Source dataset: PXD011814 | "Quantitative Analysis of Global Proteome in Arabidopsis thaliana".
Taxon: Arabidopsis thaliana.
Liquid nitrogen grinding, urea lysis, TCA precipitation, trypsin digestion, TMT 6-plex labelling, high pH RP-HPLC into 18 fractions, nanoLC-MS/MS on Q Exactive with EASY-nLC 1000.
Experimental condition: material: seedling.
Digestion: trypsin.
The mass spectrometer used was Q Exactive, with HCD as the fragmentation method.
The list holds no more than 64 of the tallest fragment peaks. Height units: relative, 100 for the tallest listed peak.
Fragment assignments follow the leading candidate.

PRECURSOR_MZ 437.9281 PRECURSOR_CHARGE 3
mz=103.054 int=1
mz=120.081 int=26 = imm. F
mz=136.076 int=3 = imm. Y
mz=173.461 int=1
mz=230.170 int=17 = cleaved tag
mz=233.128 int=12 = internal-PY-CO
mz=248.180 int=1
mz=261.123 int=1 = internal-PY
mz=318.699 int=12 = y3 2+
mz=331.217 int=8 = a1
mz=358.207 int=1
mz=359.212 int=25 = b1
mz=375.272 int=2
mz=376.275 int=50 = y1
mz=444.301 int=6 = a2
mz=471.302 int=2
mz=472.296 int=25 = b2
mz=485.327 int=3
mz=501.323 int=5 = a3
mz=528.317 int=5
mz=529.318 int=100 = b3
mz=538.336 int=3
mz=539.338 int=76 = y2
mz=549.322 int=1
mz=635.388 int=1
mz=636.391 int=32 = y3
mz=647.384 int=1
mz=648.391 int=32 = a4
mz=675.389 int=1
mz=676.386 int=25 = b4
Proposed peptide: [+229.1629]-ELGFPYK[+229.1629]
Match probability: 0.98
Mods: a TMT 6/10/11-plex tag on the N-terminus and a TMT 6/10/11-plex tag on K7
Elemental formula: C58[13C]8H100N10[15N]2O15
Theoretical neutral mass: 1310.7640 Da
Error: -1.2 ppm
Explained intensity: 95%
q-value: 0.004
Observed mass: 1310.762 Da